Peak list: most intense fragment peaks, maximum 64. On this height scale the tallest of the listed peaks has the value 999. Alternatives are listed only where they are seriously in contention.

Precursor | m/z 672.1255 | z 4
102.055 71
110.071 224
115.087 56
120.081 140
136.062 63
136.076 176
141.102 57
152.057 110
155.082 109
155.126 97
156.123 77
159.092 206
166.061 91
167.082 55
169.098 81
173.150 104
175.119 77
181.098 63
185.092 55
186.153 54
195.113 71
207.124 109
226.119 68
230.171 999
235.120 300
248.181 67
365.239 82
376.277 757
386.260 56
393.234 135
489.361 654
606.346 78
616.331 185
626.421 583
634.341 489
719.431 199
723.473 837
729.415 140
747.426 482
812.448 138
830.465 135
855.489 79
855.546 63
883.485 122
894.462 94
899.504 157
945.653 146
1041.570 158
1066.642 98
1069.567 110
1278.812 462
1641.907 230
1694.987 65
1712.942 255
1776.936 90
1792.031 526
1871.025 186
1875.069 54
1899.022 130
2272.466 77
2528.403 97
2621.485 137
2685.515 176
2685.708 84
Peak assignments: y1 +K(+229.16) 376.277 | y2 +I 489.361 | y3 +H 626.421 | y4 +P 723.473 | y11 1694.987 | y12 +P 1792.031 | b1 +(+229.16)-Y 393.234 | b4 +GPS 634.341 | b5 +L 747.426 | b6 +M(+15.99) 894.462 | b13 1776.936 | y13-CH4SO 1875.069 | b4-H2O 616.331 | b5-H2O 729.415 | b6-CH4SO 830.465 | b12-CH4SO 1641.907 | b13-CH4SO 1712.942 | b14-CH4SO 1899.022 | a1 365.239 | a4 606.346 | a5 719.431 | int. GP 155.082 | int. PS-H2O 167.082 | int. PS 185.092 | int. PH-CO 207.124 | int. PH 235.120 | int. PGGNK(+229.16)E 812.448 | E immonium 102.055 | H immonium 110.071 | Y immonium 136.076 | W immonium 159.092 | intact tag 230.171
Assignment: (+229.16)-YGPSLM(+15.99)PGGNK(+229.16)EAWPHIK(+229.16) 0.99
Theoretical neutral mass: 2684.4717 Da
Precursor error: +0.4 ppm
Cleavages seen: 10 of 17
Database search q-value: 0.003
From protein: 6-phosphogluconate dehydrogenase, decarboxylating (PGD, P52209)

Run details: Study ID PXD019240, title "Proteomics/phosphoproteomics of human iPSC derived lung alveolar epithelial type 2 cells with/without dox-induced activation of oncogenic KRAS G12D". Sampled organism(s): Homo sapiens. Conditions of this sample: strain: iPSC line with NKX2-1 GFP and SFTPC tdTomato reporters; material: iPSC-derived alveolar epithelial type 2 cells; genotype: doxycycline-inducible KRAS G12D in AAVS1; extract: phosphopeptide enrichment; tmt mix: doxycycline vs vehicle. Cleaved with trypsin. MS instrument: Q Exactive HF-X. The software merged each recognised isotope cluster into one peak at charge 1.